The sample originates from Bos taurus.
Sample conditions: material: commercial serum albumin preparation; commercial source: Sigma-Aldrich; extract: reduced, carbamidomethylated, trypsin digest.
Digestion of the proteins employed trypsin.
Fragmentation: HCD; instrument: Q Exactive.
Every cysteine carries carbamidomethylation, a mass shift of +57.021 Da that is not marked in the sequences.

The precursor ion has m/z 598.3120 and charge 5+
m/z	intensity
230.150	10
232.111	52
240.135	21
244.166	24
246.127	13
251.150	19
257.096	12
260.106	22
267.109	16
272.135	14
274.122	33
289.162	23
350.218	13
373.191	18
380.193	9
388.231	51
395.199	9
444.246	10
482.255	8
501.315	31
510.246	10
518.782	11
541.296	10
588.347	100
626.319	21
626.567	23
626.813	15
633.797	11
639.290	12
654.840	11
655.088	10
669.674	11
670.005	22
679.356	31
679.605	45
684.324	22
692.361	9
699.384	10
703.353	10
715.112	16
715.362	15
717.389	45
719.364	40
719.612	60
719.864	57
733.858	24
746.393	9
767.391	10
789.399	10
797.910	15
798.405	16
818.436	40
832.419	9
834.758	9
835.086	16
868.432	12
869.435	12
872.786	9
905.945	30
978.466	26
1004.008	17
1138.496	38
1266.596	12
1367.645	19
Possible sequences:
1) LCVLHEKTPVSEKVTKCCTESLVNR [99%]
Molecular formula: C125H215N37O41S3; Theoretical neutral mass: 2986.5038 Da; Precursor mass error: +6.6 ppm; Intensity explained: 64%; Bonds covered: 18 of 24; Source protein: Albumin (ALB, P02769); Species: Bos taurus; Order not fixed by the main ion series: L1-C2, H5-K7, P9-V10, S11-E12, N24-R25
Peak assignments: [(289.162, "y2"), (388.231, "y3"), (501.315, "y4"), (588.347, "y5"), (717.389, "y6"), (818.436, "y7"), (978.466, "y8"), (1138.496, "y9"), (1266.596, "y10"), (633.797, "y10(2+)"), (1367.645, "y11"), (684.324, "y11(2+)"), (733.858, "y12(2+)"), (797.910, "y13(2+)"), (905.945, "y15(2+)"), (1004.008, "y17(2+)"), (669.674, "y17(3+)"), (703.353, "y18(3+)"), (834.758, "y21(3+)"), (274.122, "b2"), (373.191, "b3"), (272.135, "y2-NH3"), (699.384, "y6-H2O"), (789.399, "y13-NH3(2+)"), (482.255, "b8-H2O(2+)"), (246.127, "a2"), (230.150, "internal KT"), (232.111, "internal CV-CO"), (251.150, "internal LH"), (260.106, "internal CV"), (267.109, "internal HE"), (350.218, "internal VLH"), (380.193, "internal LHE"), (444.246, "internal VSEK"), (510.246, "internal CVLH"), (541.296, "internal PVSEK"), (670.005, "y17(3+) isotope"), (798.405, "y13(2+) isotope"), (835.086, "y21(3+) isotope")]